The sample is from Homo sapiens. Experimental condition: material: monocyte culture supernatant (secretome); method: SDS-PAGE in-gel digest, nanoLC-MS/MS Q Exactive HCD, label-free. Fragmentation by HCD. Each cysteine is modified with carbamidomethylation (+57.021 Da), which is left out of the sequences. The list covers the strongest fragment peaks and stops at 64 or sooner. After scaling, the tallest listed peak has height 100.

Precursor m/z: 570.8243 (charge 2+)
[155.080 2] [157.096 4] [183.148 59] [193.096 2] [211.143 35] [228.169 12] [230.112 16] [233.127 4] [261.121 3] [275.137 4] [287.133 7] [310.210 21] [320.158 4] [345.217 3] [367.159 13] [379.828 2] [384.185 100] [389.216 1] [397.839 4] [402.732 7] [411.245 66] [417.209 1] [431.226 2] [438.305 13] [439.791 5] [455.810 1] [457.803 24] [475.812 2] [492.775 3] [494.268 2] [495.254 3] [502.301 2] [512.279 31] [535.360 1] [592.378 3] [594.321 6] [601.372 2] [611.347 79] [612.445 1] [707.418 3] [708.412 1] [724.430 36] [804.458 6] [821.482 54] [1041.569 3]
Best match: VGYPIVKPGPN (secure)
Modifications: none
Explained intensity: 91%
From protein: Tumor necrosis factor-inducible gene 6 protein (TNFAIP6, P98066)
Protein positions: 92-102
Protein's organism: Homo sapiens
Order not shown by the fragments: P10-N11
What each peak is:
[155.080 2][internal PG] [157.096 4][b(2)] [183.148 59][internal PI-CO] [193.096 2][none] [211.143 35][internal PI] [228.169 12][internal VK] [230.112 16][y(2)] [233.127 4][internal YP-CO] [261.121 3][internal YP] [275.137 4][none] [287.133 7][y(3)] [310.210 21][internal PIV] [320.158 4][b(3)] [345.217 3][none] [367.159 13][y(4)-NH3] [379.828 2][none] [384.185 100][y(4)] [389.216 1][a(4)] [397.839 4][none] [402.732 7][y(8)-NH3++] [411.245 66][y(8)++] [417.209 1][b(4)] [431.226 2][internal GYPI] [438.305 13][internal PIVK] [439.791 5][none] [455.810 1][none] [457.803 24][none] [475.812 2][none] [492.775 3][y(9)++] [494.268 2][none] [495.254 3][y(5)-NH3] [502.301 2][none] [512.279 31][y(5)] [535.360 1][internal PIVKP] [592.378 3][internal PIVKPG] [594.321 6][y(6)-NH3] [601.372 2][none] [611.347 79][y(6)] [612.445 1][none] [707.418 3][none] [708.412 1][none] [724.430 36][y(7)] [804.458 6][y(8)-NH3] [821.482 54][y(8)] [1041.569 3][y(10)]